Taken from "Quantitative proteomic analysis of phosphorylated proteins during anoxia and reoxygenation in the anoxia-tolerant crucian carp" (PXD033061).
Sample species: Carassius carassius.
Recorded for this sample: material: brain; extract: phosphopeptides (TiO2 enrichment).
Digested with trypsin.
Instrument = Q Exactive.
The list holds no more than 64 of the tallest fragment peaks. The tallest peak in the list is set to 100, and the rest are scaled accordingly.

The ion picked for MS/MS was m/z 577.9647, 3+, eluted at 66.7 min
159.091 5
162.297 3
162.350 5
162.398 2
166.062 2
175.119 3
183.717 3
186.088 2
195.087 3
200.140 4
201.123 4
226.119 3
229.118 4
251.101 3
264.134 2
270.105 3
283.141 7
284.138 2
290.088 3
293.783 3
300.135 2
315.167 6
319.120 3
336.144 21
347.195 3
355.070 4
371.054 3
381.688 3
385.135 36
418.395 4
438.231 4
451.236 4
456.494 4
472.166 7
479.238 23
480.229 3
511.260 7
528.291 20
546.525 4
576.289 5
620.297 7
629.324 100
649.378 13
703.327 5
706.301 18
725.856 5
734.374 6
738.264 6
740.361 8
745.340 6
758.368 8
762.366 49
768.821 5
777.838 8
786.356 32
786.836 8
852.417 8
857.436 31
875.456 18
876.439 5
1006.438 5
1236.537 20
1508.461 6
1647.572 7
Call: GHANVPWIVEPGQEAK (0.99)
Modifications: none
Molecular formula: C78H118N22O23
Calculated monoisotopic mass: 1730.8740 Da
Intensity explained: 49%
Order not shown by the fragments: G1-H2, A3-V5, P11-Q13, E14-K16
Ion assignments:
347.195  y3
629.324  y6
315.167  y6²⁺
758.368  y7
857.436  y8
195.087  b2
479.238  b5
576.289  b6
762.366  b7
381.688  b7²⁺
875.456  b8
438.231  b8²⁺
200.140  y2-H2O
201.123  y2-NH3
740.361  y7-H2O
745.340  b7-NH3
734.374  a7
186.088  internal AN
229.118  internal VE
283.141  internal PGQ
284.138  internal PW
159.091  immonium W